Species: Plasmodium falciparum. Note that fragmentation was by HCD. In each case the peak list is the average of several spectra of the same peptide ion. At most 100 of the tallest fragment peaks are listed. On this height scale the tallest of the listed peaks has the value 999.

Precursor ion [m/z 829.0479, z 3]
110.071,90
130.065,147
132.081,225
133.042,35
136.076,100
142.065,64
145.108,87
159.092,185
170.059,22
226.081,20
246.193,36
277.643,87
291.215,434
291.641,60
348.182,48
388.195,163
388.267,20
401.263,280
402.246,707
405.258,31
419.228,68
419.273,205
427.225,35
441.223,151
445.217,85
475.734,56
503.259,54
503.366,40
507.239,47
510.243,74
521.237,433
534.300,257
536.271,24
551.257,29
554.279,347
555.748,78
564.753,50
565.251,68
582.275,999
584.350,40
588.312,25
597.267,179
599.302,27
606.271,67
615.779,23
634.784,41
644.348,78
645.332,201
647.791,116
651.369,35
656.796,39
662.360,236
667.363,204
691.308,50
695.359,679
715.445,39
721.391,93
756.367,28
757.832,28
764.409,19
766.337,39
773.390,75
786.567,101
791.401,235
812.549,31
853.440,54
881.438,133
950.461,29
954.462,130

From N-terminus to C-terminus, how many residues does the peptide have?
18 residues long.

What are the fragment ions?
582.275  b4+
402.246  y2-NH3+
695.359  b5+
291.215  y1+
521.237  b7++
554.279  a4+
401.263  y2-H2O+
534.300  y3+
662.360  y4+
791.401  y5+
419.273  y2+
667.363  a5+
645.332  y4-NH3+
159.092  W immonium
597.267  int HLWC(cam)
388.195  b2+
441.223  b6++
881.438  b6+
954.462  y6+
136.076  Y immonium
110.071  H immonium
145.108  whole tag
445.217  b3+
644.348  y4-H2O+
555.748  b8-H2O++
773.390  y5-H2O+
565.251  b4-NH3+
606.271  b9-H2O++
291.641  b4++
853.440  a6+
564.753  b8++
348.182  b5++
766.337  b12++
656.796  b10-H2O++
133.042  C(cam) immonium
757.832  b12-NH3++

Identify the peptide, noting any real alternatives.
(itraq4)-QDGHLWC(cam)STTSNYEQDQK(itraq4)
Estimated confidence: near certain

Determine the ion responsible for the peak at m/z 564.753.
m/z 564.753: b8++, the first 8 residues (QDGHLWCS), charge 2+.

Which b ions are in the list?
b2, b3, b4, b5, b6, b7, b8 and b12.